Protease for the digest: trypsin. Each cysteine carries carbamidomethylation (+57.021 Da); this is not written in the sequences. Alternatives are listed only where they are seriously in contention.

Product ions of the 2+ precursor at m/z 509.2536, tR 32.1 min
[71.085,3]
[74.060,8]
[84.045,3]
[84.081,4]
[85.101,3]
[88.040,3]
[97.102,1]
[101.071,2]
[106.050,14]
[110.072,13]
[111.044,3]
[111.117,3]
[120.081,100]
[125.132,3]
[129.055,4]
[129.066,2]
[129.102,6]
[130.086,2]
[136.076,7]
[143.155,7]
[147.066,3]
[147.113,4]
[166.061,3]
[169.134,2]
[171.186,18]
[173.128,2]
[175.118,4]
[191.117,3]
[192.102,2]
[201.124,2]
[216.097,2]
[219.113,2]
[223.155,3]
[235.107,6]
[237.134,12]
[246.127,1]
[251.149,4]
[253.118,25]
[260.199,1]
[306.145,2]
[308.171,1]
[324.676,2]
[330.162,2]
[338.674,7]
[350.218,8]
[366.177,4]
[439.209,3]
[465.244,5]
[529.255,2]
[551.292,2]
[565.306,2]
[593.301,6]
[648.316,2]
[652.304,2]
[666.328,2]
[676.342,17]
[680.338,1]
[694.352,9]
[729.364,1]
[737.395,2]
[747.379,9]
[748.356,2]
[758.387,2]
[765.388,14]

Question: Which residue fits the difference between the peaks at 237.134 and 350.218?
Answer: gap=113.084; residue=leucine or isoleucine (L/I); residue mass=113.084

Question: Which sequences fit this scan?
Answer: VHIDQTAFS (confidence 99%)

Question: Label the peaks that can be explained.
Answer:
ion	m/z
immonium T	74.06
immonium Q-NH3	84.05
y1-H2O	88.04
immonium Q	101.07
y1	106.05
immonium H	110.07
immonium F	120.08
internal AF-CO	191.12
internal AF	219.11
internal HI-CO	223.16
y2-H2O	235.11
b2	237.13
internal HI	251.15
y2	253.12
y3-H2O	306.15
b6-H2O^2+	338.67
b3	350.22
internal HID	366.18
b4	465.24
a5	565.31
b5	593.30
b6-H2O	676.34
b6	694.35
a7	737.40
b7-H2O	747.38
b7-NH3	748.36
b7	765.39